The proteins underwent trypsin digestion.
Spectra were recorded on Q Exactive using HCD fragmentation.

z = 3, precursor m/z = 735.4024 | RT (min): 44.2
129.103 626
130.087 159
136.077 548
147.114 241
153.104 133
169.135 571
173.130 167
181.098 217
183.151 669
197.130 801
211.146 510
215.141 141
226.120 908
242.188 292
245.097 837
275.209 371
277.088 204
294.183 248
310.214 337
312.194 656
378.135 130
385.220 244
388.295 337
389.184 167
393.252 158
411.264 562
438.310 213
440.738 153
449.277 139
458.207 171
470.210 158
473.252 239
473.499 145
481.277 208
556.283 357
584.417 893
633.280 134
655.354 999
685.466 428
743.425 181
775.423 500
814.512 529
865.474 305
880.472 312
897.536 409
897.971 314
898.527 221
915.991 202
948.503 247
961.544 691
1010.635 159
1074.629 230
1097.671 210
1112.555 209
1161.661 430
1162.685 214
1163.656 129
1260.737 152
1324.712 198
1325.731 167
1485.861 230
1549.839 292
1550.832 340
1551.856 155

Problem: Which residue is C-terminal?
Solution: K = lysine.

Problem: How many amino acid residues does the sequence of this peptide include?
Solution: Its length is 19 residues.

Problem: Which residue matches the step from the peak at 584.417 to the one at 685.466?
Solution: The spacing comes out at 101.049. That corresponds to threonine (T), residue mass 101.048.

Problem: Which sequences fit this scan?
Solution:
1) VPITPM(ox)PQYSIM(ox)ETPVLKK (0.95)

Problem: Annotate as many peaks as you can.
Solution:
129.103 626 y1-H2O
130.087 159 y1-NH3
136.077 548 imm Y
147.114 241 y1
153.104 133 n/a
169.135 571 a2
173.130 167 n/a
181.098 217 n/a
183.151 669 int(PI-CO)
197.130 801 b2
211.146 510 int(PI)
215.141 141 int(IT)
226.120 908 int(PQ)
242.188 292 int(LK)
245.097 837 int(PM(ox))
275.209 371 y2
277.088 204 int(M(ox)E)
294.183 248 int(PIT-H2O)
310.214 337 b3
312.194 656 int(PIT)
378.135 130 int(M(ox)ET)
385.220 244 n/a
388.295 337 y3
389.184 167 int(PQY)
393.252 158 b4-H2O
411.264 562 b4
438.310 213 int(PVLK)
440.738 153 n/a
449.277 139 y8-CH4SO 2+
458.207 171 n/a
470.210 158 int(PM(ox)PQ)
473.252 239 n/a
473.499 145 n/a
481.277 208 y8 2+
556.283 357 int(PITPM(ox))
584.417 893 y5
633.280 134 n/a
655.354 999 b6
685.466 428 y6
743.425 181 y13-CH4SO 2+
775.423 500 y13 2+
814.512 529 y7
865.474 305 n/a
880.472 312 b8
897.536 409 n/a
897.971 314 n/a
898.527 221 n/a
915.991 202 n/a
948.503 247 n/a
961.544 691 y8
1010.635 159 y9-CH4SO
1074.629 230 y9
1097.671 210 y10-CH4SO
1112.555 209 b10-H2O
1161.661 430 y10
1162.685 214 n/a
1163.656 129 n/a
1260.737 152 y11-CH4SO
1324.712 198 n/a
1325.731 167 n/a
1485.861 230 n/a
1549.839 292 y13
1550.832 340 y13 13C
1551.856 155 n/a

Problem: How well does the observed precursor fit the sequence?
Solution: Theory gives m/z 735.3950; the error is then +10.0 ppm.

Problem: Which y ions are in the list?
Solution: y1, y2, y3, y5, y6, y7, y8, y9, y10 and y13.

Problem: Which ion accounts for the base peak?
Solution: Identity of m/z 655.354: b6 - the first 6 residues (VPITPM), charge 1+.